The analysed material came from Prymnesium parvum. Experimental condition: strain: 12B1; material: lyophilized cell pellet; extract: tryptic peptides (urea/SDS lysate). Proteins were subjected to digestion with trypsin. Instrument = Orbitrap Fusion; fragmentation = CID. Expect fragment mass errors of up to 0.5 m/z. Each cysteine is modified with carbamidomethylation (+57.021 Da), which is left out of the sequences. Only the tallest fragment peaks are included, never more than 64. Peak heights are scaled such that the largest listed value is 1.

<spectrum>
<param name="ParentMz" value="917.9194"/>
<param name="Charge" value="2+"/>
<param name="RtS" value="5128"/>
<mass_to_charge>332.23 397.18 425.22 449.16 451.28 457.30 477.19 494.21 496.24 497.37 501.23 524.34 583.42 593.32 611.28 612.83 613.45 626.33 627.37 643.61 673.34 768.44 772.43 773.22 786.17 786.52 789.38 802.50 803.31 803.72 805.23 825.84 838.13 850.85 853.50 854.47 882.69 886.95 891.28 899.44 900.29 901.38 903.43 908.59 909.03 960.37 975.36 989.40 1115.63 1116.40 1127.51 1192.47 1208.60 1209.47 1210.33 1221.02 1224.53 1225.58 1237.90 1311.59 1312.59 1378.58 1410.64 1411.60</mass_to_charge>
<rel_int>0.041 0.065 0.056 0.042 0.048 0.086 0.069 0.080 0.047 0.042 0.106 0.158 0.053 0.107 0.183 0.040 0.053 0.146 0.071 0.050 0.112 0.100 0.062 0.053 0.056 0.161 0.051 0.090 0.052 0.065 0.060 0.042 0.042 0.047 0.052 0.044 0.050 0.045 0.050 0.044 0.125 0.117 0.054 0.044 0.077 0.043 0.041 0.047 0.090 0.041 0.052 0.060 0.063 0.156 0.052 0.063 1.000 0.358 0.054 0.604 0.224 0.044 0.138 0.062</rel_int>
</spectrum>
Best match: FGGYVSPPEEEWGGPAR (prob. 99%)
Precursor error: -4.3 ppm
Intensity explained: 61%
Order taken from the database: F1-Y4, G13-R17
Fragment matches:
  1224.53 y11
  1311.59 y12
  1225.58 y11+i
  1312.59 y12+i
  611.28 b6
  524.34 b5
  626.33 y6-NH3
  1410.64 y13
  901.38 y8
  593.32 b6-H2O
  457.30 y5
  909.03 precursor-H2O^2
  627.37 y6-NH3+i
  397.18 a4
  772.43 y7
  1411.60 y13+i
  1192.47 b11
  805.23 b8
  425.22 b4
  583.42 a6
  1127.51 y10
  451.28 y8^2
  496.24 a5
  1378.58 b12
  612.83 y11^2